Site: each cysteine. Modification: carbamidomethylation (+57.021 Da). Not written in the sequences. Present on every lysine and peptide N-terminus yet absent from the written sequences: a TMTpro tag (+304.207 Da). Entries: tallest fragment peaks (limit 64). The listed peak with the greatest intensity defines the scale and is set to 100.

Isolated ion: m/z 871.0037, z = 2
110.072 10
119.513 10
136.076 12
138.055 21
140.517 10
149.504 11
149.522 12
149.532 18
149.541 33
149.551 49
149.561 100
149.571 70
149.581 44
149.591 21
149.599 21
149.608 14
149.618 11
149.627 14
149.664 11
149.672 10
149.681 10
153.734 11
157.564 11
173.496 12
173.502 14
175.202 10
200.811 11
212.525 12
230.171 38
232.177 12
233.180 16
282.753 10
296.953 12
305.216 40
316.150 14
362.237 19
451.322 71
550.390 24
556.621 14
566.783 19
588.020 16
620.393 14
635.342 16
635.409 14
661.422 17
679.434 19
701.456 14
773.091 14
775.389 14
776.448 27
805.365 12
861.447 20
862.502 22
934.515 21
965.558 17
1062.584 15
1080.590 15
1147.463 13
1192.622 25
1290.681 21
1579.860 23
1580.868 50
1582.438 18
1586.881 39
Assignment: GLSVDSAQEVK (high)
Modified residues: only the fixed ones
Theoretical neutral mass: 1739.9915 Da
Mass error: +0.8 ppm
Bonds covered: 7 of 10
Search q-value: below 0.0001
Protein match: Transformation/transcription domain-associated protein (Trrap, Q80YV3)
Taxon: Mus musculus
Neutral mass: 1739.993 Da
Stretches of unproven order: L2-V4, S6-A7
Fragment matches: {"305.216": "whole tag", "362.237": "b1+", "451.322": "y1+", "550.390": "y2+", "661.422": "b4+", "679.434": "y3+", "776.448": "b5+", "934.515": "b7+", "965.558": "y6+", "1062.584": "b8+", "1080.590": "y7+", "1290.681": "b10+"}

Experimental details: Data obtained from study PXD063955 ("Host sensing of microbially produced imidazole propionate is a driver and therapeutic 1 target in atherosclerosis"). The sample derives from Mus musculus. Digested with trypsin. Data were collected with HCD fragmentation on Orbitrap Fusion.